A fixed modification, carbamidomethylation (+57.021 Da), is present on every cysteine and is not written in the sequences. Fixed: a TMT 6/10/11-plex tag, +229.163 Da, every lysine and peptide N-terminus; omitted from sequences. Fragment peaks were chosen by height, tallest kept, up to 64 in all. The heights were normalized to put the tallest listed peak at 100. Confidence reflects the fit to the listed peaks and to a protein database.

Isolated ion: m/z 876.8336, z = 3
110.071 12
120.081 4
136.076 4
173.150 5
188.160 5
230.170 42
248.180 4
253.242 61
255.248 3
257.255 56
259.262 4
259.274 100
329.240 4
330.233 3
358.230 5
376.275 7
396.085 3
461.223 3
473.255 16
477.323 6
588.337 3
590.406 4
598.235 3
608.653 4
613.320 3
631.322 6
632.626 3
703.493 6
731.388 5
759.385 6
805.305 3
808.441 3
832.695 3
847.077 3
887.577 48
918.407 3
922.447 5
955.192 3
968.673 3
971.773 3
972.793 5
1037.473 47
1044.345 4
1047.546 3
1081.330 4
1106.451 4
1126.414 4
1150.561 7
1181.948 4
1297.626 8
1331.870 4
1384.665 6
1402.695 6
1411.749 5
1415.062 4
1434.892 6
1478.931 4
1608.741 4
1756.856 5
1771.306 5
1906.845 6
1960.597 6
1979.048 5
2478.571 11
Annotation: 376.275 y(1)+ +K, 477.323 y(2)+ +T, 590.406 y(3)+ +I, 703.493 y(4)+ +L, 887.577 y(6)+ +PS, 1331.870 y(8)+ +SK, 1478.931 y(9)+ +F, 358.230 b(1)+ +Q, 473.255 b(2)+ +D, 631.322 b(4)+ +GT, 759.385 b(5)+ +Q, 922.447 b(6)+ +Y, 1037.473 b(7)+ +D, 1150.561 b(8)+ +I, 1297.626 b(9)+ +F, 1384.665 b(10)+ +S, 613.320 b(4)-H2O+, 330.233 a(1)+, 731.388 a(5)+, 120.081 imm. F, 136.076 imm. Y, 230.170 whole tag
Match: QDGTQYDIFSKPSLITK
Estimated confidence: 99%
Calculated monoisotopic mass: 2627.4779 Da
Mass error: +0.4 ppm
Explained intensity: 39%
Backbone bonds with an ion: 14 of 16
Protein match: Opine dehydrogenase domain-containing protein (MGAL_10B052684, A0A8B6EDE5)

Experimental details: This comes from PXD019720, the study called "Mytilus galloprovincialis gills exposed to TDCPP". The material is from Mytilus galloprovincialis. Proteolytic enzyme: trypsin. Spectra were acquired on LTQ Orbitrap Elite.